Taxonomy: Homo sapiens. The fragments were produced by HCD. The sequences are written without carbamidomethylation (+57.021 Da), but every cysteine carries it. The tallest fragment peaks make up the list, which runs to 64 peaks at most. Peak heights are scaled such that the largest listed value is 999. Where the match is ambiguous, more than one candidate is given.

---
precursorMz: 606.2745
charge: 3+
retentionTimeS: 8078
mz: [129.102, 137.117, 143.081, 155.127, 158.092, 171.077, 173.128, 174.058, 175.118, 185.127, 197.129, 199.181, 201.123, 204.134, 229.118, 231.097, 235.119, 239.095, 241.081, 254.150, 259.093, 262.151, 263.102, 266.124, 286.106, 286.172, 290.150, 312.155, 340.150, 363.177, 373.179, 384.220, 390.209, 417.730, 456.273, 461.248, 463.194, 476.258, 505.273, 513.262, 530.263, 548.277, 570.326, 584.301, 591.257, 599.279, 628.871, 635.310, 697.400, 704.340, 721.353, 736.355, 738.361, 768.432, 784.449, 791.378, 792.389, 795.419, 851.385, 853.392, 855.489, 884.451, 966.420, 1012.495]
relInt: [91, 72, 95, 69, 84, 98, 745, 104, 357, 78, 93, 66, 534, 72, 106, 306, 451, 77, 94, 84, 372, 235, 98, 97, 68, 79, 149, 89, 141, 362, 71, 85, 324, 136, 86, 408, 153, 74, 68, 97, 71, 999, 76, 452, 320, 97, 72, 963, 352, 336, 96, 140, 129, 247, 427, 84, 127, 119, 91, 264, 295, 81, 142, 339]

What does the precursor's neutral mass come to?
Taking the proton mass 1.00728 off the m/z and then multiplying by 3 gives 1815.802 Da.

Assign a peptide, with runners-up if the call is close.
[Acetyl]-ADPHQLFDDTSSAQSR
Conf.: 0.99

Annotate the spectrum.
| m/z | ion |
|---|---|
| 158.092 | y1-NH3 |
| 175.118 | y1 |
| 262.151 | y2 |
| 363.177 | internal PHQ |
| 373.179 | y3-NH3 |
| 390.209 | y3 |
| 461.248 | y4 |
| 463.194 | b4 |
| 476.258 | internal PHQL |
| 530.263 | y5-H2O |
| 548.277 | y5 |
| 591.257 | b5 |
| 635.310 | y6 |
| 704.340 | b6 |
| 736.355 | y7 |
| 738.361 | internal PHQLFD |
| 851.385 | y8 |
| 966.420 | b8 |